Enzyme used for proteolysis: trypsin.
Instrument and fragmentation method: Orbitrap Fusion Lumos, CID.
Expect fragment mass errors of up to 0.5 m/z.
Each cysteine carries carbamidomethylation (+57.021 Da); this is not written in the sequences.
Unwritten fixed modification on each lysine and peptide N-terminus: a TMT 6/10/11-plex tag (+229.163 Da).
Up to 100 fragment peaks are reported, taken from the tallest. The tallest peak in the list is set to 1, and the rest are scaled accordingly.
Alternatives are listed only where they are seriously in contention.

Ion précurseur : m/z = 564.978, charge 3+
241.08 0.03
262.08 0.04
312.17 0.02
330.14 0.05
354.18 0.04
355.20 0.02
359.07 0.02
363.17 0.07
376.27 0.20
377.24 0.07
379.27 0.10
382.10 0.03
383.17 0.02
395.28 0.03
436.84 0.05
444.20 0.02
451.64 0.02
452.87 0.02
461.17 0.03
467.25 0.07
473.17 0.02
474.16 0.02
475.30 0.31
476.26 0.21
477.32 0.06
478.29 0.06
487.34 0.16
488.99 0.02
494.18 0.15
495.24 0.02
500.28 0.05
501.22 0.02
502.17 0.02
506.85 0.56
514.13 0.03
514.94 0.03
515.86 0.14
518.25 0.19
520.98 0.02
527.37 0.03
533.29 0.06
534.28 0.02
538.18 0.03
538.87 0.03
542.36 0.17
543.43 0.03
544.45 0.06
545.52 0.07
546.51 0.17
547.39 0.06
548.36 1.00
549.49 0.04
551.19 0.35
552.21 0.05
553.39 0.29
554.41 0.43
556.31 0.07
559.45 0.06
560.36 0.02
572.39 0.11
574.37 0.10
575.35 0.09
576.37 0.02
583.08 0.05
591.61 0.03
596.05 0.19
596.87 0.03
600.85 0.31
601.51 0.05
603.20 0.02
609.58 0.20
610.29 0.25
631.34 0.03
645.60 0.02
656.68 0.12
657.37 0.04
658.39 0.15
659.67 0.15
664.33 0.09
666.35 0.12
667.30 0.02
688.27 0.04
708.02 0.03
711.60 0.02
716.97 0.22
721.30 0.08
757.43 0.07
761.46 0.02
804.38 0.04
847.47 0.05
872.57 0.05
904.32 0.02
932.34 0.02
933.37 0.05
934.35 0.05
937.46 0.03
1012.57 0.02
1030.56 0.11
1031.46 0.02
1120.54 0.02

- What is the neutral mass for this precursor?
  That works out to 1691.912 Da: (m/z − 1.00728) × 3.

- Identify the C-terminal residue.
  K (lysine).

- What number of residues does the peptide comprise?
  The peptide is 12 residues long.

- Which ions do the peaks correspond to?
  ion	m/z
y1	376.27
y2	475.30
b2	514.13
y3	546.51
y3 13C	547.39
b9^2	574.37
b10-18^2	600.85
b10^2	610.29
b11^2	659.67
y6	847.47

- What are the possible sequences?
  1. M(+15.99)HSASSMLGAVK | 98%

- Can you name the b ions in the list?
  b2, b9, b10 and b11.

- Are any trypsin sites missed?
  No missed sites.